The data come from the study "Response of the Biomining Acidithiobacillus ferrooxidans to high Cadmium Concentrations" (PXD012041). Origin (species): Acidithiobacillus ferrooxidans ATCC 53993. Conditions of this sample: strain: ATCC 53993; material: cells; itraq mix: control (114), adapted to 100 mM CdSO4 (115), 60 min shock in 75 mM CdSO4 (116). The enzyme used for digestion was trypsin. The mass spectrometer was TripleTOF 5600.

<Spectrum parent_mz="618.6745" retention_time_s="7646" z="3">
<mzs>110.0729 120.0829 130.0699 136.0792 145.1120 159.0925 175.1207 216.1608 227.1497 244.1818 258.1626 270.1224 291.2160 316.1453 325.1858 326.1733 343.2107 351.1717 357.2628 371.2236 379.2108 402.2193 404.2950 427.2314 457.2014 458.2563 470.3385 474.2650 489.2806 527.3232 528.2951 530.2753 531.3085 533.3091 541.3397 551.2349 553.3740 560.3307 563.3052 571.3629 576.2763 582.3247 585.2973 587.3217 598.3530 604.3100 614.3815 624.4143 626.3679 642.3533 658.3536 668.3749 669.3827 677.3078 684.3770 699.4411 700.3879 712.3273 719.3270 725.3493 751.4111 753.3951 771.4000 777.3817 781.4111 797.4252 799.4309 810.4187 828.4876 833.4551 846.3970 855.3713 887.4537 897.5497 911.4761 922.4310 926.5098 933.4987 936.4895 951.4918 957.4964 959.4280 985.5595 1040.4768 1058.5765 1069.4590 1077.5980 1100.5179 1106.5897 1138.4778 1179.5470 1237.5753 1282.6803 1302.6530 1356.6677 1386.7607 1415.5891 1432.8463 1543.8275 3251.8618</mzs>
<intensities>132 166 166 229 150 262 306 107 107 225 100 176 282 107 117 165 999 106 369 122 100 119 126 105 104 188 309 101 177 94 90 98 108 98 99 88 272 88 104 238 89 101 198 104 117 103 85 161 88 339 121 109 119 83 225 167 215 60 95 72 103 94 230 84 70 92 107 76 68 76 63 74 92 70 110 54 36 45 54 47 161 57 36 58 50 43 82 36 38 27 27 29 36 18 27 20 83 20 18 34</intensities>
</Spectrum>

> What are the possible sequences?
(itraq4)-VLITAGPTWEAIDPAR (almost certain)

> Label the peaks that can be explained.
imm. W at 159.0925 | y1 at 175.1207 | b1 at 244.1818 | internal IDP at 326.1733 | y3 at 343.2107 | b2 at 357.2628 | b3 at 470.3385 | b4-H2O at 553.3740 | b5-H2O at 624.4143 | y6 at 642.3533 | b6 at 699.4411 | y7-H2O at 753.3951 | y7 at 771.4000 | y15-NH3^2+ at 797.4252 | b8 at 897.5497 | y8 at 957.4964

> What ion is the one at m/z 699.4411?
The peak at m/z 699.4411 is b6: the first 6 residues (VLITAG), charge 1+.